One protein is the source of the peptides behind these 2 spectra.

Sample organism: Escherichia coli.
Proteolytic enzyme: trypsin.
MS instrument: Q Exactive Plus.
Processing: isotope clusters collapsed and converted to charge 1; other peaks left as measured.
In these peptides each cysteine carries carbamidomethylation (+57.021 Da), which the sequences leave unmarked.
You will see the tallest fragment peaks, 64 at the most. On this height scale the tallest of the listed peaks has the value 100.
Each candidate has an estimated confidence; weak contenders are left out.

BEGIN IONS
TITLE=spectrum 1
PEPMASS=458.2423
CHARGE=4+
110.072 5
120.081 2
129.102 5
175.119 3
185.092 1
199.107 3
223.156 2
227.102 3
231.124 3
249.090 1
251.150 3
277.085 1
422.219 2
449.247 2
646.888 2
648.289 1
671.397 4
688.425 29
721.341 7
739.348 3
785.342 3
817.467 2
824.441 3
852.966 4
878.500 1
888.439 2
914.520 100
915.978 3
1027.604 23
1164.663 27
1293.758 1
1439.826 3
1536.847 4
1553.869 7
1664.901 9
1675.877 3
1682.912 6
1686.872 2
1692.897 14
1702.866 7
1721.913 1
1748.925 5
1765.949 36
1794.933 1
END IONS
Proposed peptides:
* M[+15.9949]ENFKHLPEPFRIR (99%)
Annotation: 110.072: imm. H | 120.081: imm. F | 175.119: y1 | 199.107: int. PE-CO | 223.156: int. HL-CO | 227.102: int. PE | 249.090: a2 | 251.150: int. HL | 277.085: b2 | 449.247: y7-NH3++ | 646.888: y10++ | 671.397: y5-NH3 | 688.425: y5 | 739.348: b6-CH4SO | 785.342: b6-H2O | 817.467: y6 | 914.520: y7 | 1027.604: y8 | 1164.663: y9 | 1439.826: y11 | 1536.847: y12-NH3 | 1553.869: y12 | 1664.901: y13-H2O | 1682.912: y13

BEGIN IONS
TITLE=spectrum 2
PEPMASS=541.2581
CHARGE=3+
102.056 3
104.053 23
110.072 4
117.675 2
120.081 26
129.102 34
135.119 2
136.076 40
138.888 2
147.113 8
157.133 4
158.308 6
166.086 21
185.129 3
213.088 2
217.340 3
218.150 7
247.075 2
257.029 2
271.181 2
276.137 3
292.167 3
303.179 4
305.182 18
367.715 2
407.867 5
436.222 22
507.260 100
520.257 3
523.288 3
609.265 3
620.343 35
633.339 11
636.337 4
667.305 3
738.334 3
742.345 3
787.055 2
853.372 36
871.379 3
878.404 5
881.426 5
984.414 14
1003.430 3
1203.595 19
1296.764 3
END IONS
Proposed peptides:
* ETYKYADMLAMSAK (99%)
Annotation: 102.056: a1 | 104.053: imm. M | 129.102: y1-H2O | 136.076: imm. Y | 147.113: y1 | 157.133: int. LA-CO | 185.129: int. LA | 213.088: b2-H2O | 218.150: y2 | 247.075: int. DM | 292.167: int. YK | 305.182: y3 | 436.222: y4 | 507.260: y5 | 620.343: y6 | 667.305: b5-H2O | 738.334: b13++ | 853.372: b7-H2O | 871.379: b7 | 984.414: b8-H2O

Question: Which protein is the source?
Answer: Tryptophanase (tnaA, Q8XB34).

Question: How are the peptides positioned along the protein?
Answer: MENFKHLPEPFRIR (1-14), ETYKYADMLAMSAK (256-269).

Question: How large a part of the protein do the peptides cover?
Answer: The peptides cover 28 of the 471 residues, i.e. 6%.